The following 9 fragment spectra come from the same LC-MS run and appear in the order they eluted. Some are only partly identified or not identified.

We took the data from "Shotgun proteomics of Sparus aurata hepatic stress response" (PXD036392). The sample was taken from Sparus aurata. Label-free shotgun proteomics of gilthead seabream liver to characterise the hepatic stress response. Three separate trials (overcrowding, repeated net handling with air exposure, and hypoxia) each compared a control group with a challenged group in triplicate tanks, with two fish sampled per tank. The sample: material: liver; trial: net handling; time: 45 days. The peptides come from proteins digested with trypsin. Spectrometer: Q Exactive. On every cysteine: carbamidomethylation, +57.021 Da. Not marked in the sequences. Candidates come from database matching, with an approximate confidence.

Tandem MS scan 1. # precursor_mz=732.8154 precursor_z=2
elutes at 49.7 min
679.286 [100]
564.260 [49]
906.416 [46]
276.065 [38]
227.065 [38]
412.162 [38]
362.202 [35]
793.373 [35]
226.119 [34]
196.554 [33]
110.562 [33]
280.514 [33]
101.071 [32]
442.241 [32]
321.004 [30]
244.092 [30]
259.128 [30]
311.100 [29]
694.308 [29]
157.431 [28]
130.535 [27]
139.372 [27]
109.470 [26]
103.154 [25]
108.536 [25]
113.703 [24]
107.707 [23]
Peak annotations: 362.202 -> y_3, 564.260 -> y_5, 679.286 -> y_6, 906.416 -> y_8, 227.065 -> b_2-H2O, 101.071 -> Imm-Q
Best match: EDQWNIDSDTNK (high)
Elemental formula: C60H89N17O26
Calculated mass: 1463.6165 Da
Matched intensity: 32%

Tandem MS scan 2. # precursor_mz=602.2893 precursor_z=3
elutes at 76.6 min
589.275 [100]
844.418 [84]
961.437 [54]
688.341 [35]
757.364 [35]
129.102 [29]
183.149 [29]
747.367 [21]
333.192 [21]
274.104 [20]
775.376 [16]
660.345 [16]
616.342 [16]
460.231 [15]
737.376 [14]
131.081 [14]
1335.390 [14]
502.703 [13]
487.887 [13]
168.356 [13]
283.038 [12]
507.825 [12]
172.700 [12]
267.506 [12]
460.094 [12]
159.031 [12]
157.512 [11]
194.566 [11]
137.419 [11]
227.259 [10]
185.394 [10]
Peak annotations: 333.192 -> y_2, 747.367 -> y_6, 844.418 -> y_7, 460.231 -> b_4, 589.275 -> b_5, 688.341 -> b_6, 775.376 -> b_7, 961.437 -> b_9, 129.102 -> y_1-H2O, 757.364 -> b_7-H2O, 660.345 -> a_6, 274.104 -> int SAD
Best match: RMATEVSADPLGDEWK (high)
Elemental formula: C77H121N21O27S
Calculated mass: 1803.8461 Da
Matched intensity: 64%

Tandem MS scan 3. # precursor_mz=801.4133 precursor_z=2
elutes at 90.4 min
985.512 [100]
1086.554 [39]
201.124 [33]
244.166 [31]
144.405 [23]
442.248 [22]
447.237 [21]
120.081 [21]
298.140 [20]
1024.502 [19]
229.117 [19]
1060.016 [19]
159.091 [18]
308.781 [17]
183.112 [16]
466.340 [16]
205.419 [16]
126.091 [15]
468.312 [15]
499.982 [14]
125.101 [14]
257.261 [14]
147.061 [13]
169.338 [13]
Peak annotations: 447.237 -> y_3, 985.512 -> y_8, 1086.554 -> y_9, 229.117 -> b_2, 298.140 -> b_3-H2O, 201.124 -> a_2, 159.091 -> Imm-W
Best match: EVSSLTPEIQANWK (high)
Elemental formula: C71H112N18O24
Calculated mass: 1600.8097 Da
Matched intensity: 46%

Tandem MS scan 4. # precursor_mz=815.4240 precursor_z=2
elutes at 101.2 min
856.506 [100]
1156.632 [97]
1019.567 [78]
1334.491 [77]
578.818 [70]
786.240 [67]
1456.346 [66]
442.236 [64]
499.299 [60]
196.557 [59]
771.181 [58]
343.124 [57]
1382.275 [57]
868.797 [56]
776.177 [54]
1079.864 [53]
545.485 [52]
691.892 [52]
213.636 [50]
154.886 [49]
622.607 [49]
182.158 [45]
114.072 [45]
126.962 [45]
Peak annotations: 499.299 -> y_4, 856.506 -> y_7, 1019.567 -> y_8, 1156.632 -> y_9, 578.818 -> y_9 2+, 343.124 -> b_4-H2O
Best match: DASSIHYLMLPQVR (high)
Elemental formula: C72H116N20O21S
Calculated mass: 1628.8345 Da
Matched intensity: 32%

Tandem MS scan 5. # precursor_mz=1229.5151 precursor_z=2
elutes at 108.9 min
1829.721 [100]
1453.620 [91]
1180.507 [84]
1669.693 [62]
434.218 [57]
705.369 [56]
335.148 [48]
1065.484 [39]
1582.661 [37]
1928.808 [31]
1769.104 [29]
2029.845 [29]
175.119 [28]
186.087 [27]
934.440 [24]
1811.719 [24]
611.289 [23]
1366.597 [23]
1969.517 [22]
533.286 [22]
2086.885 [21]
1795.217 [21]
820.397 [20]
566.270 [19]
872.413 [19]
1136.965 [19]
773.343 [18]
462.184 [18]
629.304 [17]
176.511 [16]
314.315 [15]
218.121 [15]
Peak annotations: 175.119 -> y_1, 335.148 -> y_2, 434.218 -> y_3, 533.286 -> y_4, 705.369 -> y_6, 820.397 -> y_7, 934.440 -> y_8, 1065.484 -> y_9, 1180.507 -> y_10, 1366.597 -> y_11, 1453.620 -> y_12, 1582.661 -> y_13, 1669.693 -> y_14, 1829.721 -> y_15, 1928.808 -> y_16, 2029.845 -> y_17, 1136.965 -> y_19 2+, 186.087 -> b_2, 629.304 -> b_6, 1811.719 -> y_15-H2O, 611.289 -> b_6-H2O
Best match: GQWGTVCSESWDMNDATVVCR (very high)
Elemental formula: C101H152N30O36S3
Calculated mass: 2457.0148 Da
Matched intensity: 80%

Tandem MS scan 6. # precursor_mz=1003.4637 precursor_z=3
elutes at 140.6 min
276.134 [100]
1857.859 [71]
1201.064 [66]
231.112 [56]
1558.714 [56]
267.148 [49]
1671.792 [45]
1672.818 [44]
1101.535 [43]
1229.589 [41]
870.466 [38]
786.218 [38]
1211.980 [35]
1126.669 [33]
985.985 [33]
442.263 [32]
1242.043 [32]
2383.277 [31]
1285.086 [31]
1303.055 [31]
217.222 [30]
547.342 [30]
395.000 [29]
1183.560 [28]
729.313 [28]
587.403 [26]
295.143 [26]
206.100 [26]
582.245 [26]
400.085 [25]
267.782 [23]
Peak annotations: 547.342 -> y_5, 870.466 -> y_8, 1101.535 -> y_10, 1229.589 -> y_11, 1558.714 -> y_14, 1671.792 -> y_15, 1857.859 -> y_16, 985.985 -> y_17 2+, 276.134 -> b_3, 1285.086 -> y_23-NH3 2+, 267.148 -> int FF-CO, 295.143 -> int FF
Best match: GAFFGEGNEEIWLDDVQCAGHESSLLK (high)
Elemental formula: C132H194N34O45S
Calculated mass: 3007.3658 Da
Matched intensity: 47%

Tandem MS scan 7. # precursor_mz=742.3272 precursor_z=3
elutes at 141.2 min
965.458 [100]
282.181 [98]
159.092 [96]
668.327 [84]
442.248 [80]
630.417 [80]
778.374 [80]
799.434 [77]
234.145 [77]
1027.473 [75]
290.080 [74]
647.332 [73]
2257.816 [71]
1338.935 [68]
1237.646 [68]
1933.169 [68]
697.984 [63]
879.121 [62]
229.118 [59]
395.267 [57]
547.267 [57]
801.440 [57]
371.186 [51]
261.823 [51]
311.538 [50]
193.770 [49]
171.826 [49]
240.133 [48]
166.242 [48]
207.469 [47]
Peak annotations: 647.332 -> y_6, 778.374 -> y_7, 290.080 -> b_2, 159.092 -> Imm-W
Best match: CEVCDLQENIWMNLTDGK (low)

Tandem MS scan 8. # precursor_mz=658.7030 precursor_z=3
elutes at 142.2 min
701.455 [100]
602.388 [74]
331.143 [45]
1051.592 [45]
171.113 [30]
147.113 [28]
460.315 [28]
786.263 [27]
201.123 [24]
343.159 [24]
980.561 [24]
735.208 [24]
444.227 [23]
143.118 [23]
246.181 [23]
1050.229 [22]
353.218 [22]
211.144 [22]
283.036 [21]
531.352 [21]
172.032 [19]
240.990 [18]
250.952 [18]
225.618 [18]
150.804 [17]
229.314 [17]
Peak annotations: 147.113 -> y_1, 246.181 -> y_2, 460.315 -> y_4, 531.352 -> y_5, 602.388 -> y_6, 701.455 -> y_7, 171.113 -> b_2, 331.143 -> b_3, 444.227 -> b_4, 143.118 -> a_2, 201.123 -> int LS, 343.159 -> int GGLD
Best match: IGCLLSGGLDSSLVAATLVK (high)
Elemental formula: C86H152N22O28S
Calculated mass: 1973.0867 Da
Matched intensity: 58%

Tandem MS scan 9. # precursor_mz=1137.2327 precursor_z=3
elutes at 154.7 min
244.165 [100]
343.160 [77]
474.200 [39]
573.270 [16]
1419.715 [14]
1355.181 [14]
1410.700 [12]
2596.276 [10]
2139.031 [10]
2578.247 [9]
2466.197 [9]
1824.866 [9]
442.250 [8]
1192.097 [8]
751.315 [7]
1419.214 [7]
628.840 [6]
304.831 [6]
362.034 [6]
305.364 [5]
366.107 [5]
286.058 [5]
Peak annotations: 244.165 -> y_2, 1355.181 -> y_24 2+, 1419.214 -> y_25 2+, 343.160 -> b_3, 474.200 -> b_4, 573.270 -> b_5, 1410.700 -> y_25-NH3 2+, 1419.715 -> y_25 2+ iso1
Best match: DVQMVQSQIEAIVTDLVSRMDYTEISVDPK (low)